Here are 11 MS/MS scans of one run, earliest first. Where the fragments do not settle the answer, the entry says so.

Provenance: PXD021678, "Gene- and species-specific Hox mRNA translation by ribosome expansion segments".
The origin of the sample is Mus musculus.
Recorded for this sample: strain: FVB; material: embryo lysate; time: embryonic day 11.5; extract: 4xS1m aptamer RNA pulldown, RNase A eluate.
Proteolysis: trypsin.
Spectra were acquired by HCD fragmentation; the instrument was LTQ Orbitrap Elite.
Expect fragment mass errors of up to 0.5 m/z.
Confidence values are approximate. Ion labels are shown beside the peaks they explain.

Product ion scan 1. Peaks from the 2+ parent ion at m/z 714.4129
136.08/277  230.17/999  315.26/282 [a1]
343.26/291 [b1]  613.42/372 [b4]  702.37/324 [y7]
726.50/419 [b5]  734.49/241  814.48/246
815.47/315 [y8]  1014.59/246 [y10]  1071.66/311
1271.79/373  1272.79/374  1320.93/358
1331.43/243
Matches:
1) (tmt)-LAAQLPASSQGR (90%)
Formula: C58[13C]4H107N18[15N]O19
Intensity explained: 40%
Order not shown by the fragments: A3-Q4, P6-R12

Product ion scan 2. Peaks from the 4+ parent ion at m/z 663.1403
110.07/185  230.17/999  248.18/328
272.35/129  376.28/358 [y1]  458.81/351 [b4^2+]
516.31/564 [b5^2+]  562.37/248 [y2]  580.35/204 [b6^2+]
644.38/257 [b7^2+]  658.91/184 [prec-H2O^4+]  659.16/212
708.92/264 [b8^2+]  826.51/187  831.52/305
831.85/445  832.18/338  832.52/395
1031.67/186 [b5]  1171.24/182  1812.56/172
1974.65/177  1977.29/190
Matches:
1) (tmt)-K(tmt)ITDDQQESLNK(tmt)WK(tmt) (99%)
Formula: C107[13C]16H201N25[15N]4O34
Intensity explained: 38%
Order not shown by the fragments: K1-D4, S9-K12

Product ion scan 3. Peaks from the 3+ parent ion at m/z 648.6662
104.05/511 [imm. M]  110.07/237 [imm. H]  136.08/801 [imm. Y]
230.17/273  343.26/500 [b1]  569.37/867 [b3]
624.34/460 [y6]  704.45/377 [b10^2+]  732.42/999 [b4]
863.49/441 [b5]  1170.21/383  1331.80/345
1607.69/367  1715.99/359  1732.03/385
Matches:
1) (tmt)-LPEYMVTQESGPAHR (90%)
Formula: C82[13C]4H135N22[15N]O26S
Intensity explained: 71%
Order not shown by the fragments: P2-E3, V6-E9, G11-R15

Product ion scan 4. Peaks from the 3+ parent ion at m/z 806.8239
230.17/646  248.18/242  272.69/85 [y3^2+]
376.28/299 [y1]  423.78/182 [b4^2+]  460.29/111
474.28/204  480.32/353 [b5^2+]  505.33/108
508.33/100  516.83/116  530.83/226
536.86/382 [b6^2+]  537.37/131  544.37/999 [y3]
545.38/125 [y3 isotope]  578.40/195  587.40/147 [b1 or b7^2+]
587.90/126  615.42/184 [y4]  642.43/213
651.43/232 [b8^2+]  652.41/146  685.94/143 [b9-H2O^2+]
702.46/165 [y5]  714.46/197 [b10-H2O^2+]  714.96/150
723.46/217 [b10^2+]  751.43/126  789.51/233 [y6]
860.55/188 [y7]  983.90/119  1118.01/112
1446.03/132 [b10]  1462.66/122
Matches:
1) (tmt)-K(tmt)ATSLLTQSGLASSAPAK(tmt) (99%)
Formula: C98[13C]12H191N24[15N]3O32
Intensity explained: 57%
Order not shown by the fragments: K1-S4, T7-Q8, S9-G10, P16-A17

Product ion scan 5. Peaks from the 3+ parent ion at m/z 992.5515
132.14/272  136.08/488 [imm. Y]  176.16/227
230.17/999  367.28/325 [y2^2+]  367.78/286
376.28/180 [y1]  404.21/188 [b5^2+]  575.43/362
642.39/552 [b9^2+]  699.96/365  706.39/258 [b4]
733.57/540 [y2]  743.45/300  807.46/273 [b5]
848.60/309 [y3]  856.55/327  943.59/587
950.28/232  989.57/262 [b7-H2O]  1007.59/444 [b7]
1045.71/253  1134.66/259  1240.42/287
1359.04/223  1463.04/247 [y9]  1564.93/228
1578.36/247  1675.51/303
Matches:
1) (tmt)-M(ox)TLDTLSIYETPSM(ox)GLLDK(tmt)K(tmt) (90%)
Formula: C123[13C]12H226N25[15N]3O41S2
Intensity explained: 41%
Order not shown by the fragments: M1-D4, L6-S7, I8-Y9, E10-T11, P12-L17

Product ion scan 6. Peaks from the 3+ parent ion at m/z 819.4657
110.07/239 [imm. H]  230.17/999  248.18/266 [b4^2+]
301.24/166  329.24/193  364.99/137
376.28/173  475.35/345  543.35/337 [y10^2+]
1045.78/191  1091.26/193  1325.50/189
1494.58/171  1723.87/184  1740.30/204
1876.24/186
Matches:
1) (ac)-M(ox)AFSVVLHPAFLLAVLSLRASR (60%)

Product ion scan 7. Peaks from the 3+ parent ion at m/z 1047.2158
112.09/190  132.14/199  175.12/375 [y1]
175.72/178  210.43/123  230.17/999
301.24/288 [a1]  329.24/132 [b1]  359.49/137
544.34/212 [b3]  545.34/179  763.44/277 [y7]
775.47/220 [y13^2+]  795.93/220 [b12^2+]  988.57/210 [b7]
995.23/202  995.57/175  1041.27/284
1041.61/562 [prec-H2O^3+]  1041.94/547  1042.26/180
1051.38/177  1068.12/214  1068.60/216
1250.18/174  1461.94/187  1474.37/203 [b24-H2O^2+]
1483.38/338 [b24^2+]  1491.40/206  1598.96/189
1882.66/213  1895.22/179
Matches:
1) (tmt)-VTNLSEDTRETDLQELFRPFGSISR (90%)
Formula: C133[13C]4H220N37[15N]O46
Intensity explained: 37%
Order not shown by the fragments: T2-N3, L4-D7, T8-D12, L13-R18, P19-S24

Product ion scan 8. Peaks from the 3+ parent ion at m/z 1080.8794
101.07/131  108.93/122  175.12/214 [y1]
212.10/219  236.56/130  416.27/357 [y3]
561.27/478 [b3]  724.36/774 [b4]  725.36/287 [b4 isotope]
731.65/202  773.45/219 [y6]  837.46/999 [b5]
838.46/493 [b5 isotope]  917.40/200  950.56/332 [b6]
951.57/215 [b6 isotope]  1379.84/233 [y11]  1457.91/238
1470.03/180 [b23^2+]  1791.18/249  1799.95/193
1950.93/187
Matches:
1) (tmt)-DSEYLLQENEPNLSLDQHLLEDLQR (90%)
Formula: C137[13C]4H223N36[15N]O50
Intensity explained: 72%
Order not shown by the fragments: D1-E3, Q7-S14, L15-L19, L20-D22

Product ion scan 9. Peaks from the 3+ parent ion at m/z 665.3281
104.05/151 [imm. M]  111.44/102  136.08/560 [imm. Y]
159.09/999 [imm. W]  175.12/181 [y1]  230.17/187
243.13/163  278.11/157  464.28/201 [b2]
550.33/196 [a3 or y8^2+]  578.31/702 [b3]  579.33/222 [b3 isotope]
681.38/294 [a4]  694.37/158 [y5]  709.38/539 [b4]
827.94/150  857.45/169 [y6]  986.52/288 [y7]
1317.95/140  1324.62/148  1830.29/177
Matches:
1) (tmt)-YANMWLEYYNLER (99%)
Formula: C90[13C]4H133N20[15N]O25S
Intensity explained: 79%
Order not shown by the fragments: Y1-A2, W5-L6, Y9-E12

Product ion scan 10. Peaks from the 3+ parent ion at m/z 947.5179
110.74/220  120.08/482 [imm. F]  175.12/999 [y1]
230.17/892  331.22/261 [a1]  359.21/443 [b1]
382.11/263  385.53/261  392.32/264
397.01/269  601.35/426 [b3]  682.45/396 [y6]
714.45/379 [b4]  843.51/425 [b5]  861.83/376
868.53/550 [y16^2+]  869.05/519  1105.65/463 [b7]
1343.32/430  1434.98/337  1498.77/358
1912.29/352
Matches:
1) (tmt)-ELELEFDLGNLLASDRNPPTVLR (90%)
Formula: C123[13C]4H207N32[15N]O40
Intensity explained: 52%
Order not shown by the fragments: L2-E3, F6-D7, L8-N17, P18-L22

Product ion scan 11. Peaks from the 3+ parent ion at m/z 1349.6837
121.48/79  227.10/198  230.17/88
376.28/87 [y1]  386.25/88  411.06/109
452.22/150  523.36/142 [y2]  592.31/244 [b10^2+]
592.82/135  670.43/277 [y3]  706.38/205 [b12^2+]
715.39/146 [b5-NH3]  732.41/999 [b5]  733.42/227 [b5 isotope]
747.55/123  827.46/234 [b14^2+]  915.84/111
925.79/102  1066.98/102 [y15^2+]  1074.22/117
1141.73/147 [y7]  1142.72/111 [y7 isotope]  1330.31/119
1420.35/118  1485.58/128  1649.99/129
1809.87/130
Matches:
1) (tmt)-SRGSDPPAADVEIEYVTEEPEIYEPNFIFFK(tmt) (90%)
Formula: C181[13C]8H278N38[15N]2O58
Intensity explained: 60%
Order not shown by the fragments: S1-D5, P6-D10, V11-E12, I13-E14, Y15-V16, T17-E24, P25-I28